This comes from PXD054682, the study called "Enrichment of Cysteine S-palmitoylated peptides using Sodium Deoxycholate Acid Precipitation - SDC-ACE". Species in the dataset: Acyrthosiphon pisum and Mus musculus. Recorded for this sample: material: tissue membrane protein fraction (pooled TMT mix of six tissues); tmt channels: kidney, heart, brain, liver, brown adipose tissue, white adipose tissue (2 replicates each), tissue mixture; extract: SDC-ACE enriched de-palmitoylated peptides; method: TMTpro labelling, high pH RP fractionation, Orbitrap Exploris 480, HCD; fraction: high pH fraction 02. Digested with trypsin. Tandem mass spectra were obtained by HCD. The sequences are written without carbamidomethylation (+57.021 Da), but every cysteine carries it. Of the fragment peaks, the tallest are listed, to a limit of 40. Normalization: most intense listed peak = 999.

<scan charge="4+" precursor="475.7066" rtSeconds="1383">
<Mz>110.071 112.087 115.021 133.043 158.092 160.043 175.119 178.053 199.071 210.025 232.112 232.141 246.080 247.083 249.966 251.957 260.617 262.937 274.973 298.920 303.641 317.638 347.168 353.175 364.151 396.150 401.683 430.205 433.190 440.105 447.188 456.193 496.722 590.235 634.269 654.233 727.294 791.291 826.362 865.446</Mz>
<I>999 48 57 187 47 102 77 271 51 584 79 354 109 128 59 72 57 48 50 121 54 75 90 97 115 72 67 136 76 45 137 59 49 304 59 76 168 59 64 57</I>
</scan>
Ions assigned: y1 = 175.12, y2 = 232.14, y3 = 347.17, y5 = 654.23, y6 = 791.29, y6++ = 396.15, b7++ = 456.19, y1-NH3 = 158.09, y4-CH4SO = 430.21, y5-CH4SO = 590.24, y6-CH4SO = 727.29, y6-CH4SO++ = 364.15, y7-CH4SO = 826.36, b4-H2O++ = 260.62, b5-H2O = 634.27, b5-H2O++ = 317.64, b7-H2O++ = 447.19, b8-H2O++ = 496.72, immonium H = 110.07, immonium R-NH3 = 112.09, immonium C(cam) = 133.04
Best match: EDHRNVCVVHCM[+15.9949]DGR, 0.90
Formula: C73H118N28O26S3 | Theoretical neutral mass: 1898.7934 Da | Mass error: +2.0 ppm | Intensity explained: 60% | Backbone bonds with an ion: 6 of 14 | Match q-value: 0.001 | Order taken from the database: E1-C7, C11-M12